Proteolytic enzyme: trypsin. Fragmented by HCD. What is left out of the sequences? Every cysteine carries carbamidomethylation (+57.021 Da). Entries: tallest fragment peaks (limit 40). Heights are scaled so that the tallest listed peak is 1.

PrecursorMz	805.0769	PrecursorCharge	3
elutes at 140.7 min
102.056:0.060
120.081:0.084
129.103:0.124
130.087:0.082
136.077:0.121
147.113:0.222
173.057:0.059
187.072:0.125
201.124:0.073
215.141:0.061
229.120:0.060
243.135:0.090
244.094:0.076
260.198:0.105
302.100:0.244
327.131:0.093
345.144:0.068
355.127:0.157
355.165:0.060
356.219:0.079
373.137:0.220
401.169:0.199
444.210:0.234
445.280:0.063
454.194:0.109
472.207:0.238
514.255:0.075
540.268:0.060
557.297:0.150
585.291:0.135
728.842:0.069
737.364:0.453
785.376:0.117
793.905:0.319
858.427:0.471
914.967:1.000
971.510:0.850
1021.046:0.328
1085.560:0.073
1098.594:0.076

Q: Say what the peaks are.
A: y1+ +K (147.113), y2+ +I (260.198), y4+ +NA (445.280), y13++ (737.364), y14++ +I (793.905), y15++ +E (858.427), y16++ +I (914.967), y17++ +I (971.510), y18++ +V (1021.046), y19++ +E (1085.560), b2+ +AN(deam) (187.072), b3+ +G (244.094), b4+ +E (373.137), b5+ +V (472.207), b6+ +I (585.291), y1-H2O+ (129.103), y1-NH3+ (130.087), y5-NH3+ (557.297), b4-H2O+ (355.127), b5-H2O+ (454.194), a4+ (345.144), a5+ (444.210), int N(deam)G (173.057), int EV-CO (201.124), int IE-CO (215.141), int EV (229.120), int IE (243.135), int N(deam)GE (302.100), int IIE (356.219), int N(deam)GEV (401.169), imm(E) (102.056)

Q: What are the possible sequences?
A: AN(deam)GEVIIEIPTRACEGQENAIK
Confidence: 99%
Not ruled out: -

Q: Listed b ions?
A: b2, b3, b4, b5 and b6.